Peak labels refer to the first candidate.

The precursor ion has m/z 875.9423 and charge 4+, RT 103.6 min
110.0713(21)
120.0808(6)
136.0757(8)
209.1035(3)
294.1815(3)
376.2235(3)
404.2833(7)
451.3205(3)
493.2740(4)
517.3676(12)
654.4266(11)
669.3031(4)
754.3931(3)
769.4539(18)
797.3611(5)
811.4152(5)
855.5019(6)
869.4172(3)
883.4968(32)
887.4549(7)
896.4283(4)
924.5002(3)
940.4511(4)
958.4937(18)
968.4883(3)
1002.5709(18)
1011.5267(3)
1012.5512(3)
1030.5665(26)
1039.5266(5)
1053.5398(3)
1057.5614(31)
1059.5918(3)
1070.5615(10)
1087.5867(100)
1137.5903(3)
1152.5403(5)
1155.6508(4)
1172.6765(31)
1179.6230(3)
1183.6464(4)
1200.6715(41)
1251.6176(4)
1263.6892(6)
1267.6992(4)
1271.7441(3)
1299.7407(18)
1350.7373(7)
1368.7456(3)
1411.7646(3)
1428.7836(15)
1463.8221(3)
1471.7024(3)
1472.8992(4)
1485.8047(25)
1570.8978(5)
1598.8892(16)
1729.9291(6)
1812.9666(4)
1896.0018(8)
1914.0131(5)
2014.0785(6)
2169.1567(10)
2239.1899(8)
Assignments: 669.30 -> y5, 797.36 -> y6, 896.43 -> y7, 1152.54 -> y9, 1251.62 -> y10, 1471.70 -> y12, 887.45 -> b5, 958.49 -> b6, 1057.56 -> b7, 1267.70 -> b9, 1368.75 -> b10, 1137.59 -> b8-NH3, 1350.74 -> b10-H2O, 1463.82 -> b11-H2O, 110.07 -> Imm-H, 120.08 -> Imm-F, 136.08 -> Imm-Y
Proposed sequence: [TMTpro]-THTQDAVPLTLGQEFSGYVQQVQYAMER 90%
Molecular formula: C148[13C]7H239N39[15N]2O49S
Calculated monoisotopic mass: 3499.7367 Da
Precursor error: +1.0 ppm
Intensity explained: 21%
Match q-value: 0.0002
Source protein: Fumarate hydratase, mitochondrial (Fh, P14408)
Residues: 231-258
Organism: Rattus norvegicus
Neutral mass: 3499.740 Da
Order not shown by the fragments: T1-D5, P8-L9, L11-S16, G17-Y18, Y24-R28

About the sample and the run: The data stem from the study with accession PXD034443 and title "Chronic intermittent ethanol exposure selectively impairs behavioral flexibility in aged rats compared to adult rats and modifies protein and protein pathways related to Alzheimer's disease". The sample was sourced from Rattus norvegicus. The sample: material: hippocampus; time: young adult (8 weeks old at start); tmt mix: ethanol gavage and water gavage rats; fraction: 3. The peptides come from proteins digested with trypsin. Data were collected on Q Exactive HF.